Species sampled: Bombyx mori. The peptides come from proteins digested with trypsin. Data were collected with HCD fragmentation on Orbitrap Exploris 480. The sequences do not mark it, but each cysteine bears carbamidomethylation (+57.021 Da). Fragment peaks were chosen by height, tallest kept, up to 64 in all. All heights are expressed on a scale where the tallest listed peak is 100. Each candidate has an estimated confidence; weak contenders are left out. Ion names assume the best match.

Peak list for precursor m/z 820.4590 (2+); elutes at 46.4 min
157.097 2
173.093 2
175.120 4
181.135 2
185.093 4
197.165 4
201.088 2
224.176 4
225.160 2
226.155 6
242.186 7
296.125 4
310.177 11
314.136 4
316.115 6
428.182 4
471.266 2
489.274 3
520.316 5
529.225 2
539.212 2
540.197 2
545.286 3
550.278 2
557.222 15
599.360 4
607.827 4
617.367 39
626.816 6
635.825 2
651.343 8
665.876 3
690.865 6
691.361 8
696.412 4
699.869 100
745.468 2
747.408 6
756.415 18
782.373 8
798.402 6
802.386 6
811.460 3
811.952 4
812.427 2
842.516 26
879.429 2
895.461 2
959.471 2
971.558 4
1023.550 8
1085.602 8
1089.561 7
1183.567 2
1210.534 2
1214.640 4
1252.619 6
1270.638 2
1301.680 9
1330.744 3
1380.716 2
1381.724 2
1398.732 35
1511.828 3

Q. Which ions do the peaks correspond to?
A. 310.177: y2 +YK; 520.316: y4 +PL; 617.367: y5 +P; 745.468: y6 +K; 842.516: y7 +P; 971.558: y8 +E; 1085.602: y9 +N; 1214.640: y10 +E; 607.827: y10^2; 1301.680: y11 +S; 651.343: y11^2; 1398.732: y12 +P; 699.869: y12^2; 1511.828: y13 +L; 756.415: y13^2; 242.186: b2 +KL; 798.402: b7; 895.461: b8 +P; 1023.550: b9 +K; 1330.744: b12 +PPL; 665.876: b12^2; 747.408: b13^2 +Y; 1380.716: y12-18; 690.865: y12-18^2; 691.361: y12-17^2; 224.176: b2-18; 225.160: b2-17; 811.460: precursor-18^2; 811.952: precursor-17^2; 157.097: int. PS-28; 185.093: int. PS; 226.155: int. PK; 296.125: int. PSE-18; 314.136: int. PSE; 428.182: int. PSEN; 557.222: int. PSENE; 696.412: int. PKPPLY; 1381.724: y12-18 13C

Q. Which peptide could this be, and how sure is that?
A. KLPSENEPKPPLYK [confident]

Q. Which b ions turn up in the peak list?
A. b2, b7, b8, b9, b12 and b13.